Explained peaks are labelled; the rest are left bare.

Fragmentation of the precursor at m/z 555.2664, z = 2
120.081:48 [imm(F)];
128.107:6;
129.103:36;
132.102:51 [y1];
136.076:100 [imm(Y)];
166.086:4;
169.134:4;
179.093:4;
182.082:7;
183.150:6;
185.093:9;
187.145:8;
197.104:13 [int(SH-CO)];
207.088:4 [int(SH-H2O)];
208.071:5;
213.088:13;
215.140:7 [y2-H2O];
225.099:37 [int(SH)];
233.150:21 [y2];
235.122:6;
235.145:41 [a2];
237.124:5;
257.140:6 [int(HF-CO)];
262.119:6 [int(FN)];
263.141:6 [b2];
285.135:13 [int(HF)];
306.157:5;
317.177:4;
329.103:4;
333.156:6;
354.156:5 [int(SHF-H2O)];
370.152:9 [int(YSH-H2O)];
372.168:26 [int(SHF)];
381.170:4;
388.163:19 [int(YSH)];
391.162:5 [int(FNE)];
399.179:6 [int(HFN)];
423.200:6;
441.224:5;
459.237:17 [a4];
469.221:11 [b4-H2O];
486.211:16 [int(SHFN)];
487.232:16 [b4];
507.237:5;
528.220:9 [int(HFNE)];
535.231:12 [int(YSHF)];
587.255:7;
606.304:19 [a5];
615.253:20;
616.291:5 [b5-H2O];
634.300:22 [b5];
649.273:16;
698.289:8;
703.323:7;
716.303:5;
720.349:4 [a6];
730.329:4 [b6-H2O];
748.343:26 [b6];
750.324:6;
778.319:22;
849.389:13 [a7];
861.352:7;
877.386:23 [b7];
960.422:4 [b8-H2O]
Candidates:
  VYSHFNETL 0.99
Modifications: none | Monoisotopic mass: 1108.5189 Da | Intensity explained: 71% | Bonds covered: 6 of 8 | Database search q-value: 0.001 | Protein: Multidrug resistance-associated protein 1 (ABCC1, P33527) | Protein's organism: Homo sapiens | Order taken from the database: V1-Y2, S3-H4

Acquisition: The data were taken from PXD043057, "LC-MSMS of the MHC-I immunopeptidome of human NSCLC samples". The material is from Homo sapiens. Sample details: material: lung tumor tissue; clinical group: non-small cell lung carcinoma; extract: MHC class I immunoprecipitation (W6/32), eluted peptides. No digest: the peptides were measured without adding a protease. MS/MS acquired on orbitrap.